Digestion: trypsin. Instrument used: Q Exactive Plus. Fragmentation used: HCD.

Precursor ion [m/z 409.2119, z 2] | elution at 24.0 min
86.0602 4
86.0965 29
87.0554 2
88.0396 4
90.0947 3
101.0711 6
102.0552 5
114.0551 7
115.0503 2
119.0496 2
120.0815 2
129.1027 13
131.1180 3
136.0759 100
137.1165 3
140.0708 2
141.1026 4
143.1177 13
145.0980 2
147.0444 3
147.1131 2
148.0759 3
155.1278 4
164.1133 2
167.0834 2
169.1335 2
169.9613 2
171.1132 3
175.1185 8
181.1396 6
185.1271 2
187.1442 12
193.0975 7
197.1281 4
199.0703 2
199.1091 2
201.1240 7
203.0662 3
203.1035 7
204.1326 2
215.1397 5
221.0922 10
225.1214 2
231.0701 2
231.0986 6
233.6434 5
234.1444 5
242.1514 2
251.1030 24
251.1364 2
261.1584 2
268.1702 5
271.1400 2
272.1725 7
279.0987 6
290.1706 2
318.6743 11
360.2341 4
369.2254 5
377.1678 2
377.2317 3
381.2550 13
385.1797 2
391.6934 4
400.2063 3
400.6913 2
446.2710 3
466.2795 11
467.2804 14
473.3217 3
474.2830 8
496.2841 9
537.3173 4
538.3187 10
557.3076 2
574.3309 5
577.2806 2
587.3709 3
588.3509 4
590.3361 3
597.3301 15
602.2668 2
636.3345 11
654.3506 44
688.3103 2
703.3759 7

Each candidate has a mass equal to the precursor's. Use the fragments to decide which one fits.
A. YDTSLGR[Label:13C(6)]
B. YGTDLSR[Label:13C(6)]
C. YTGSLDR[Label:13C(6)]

Candidate B. Count of matched b and y ions: 3 for A, 7 for B and 3 for C.

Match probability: 99%
Peak labels: {"y1": 181.1396, "y2": 268.1702, "y3": 381.2550, "y4": 496.2841, "y5": 597.3301, "y6": 654.3506, "b2": 221.0922, "y1-NH3": 164.1133, "y6-H2O": 636.3345, "y6-H2O++": 318.6743, "a2": 193.0975, "p-H2O++": 400.2063, "int(LS)": 201.1240, "immonium L/I": 86.0965, "immonium D": 88.0396, "immonium Y": 136.0759}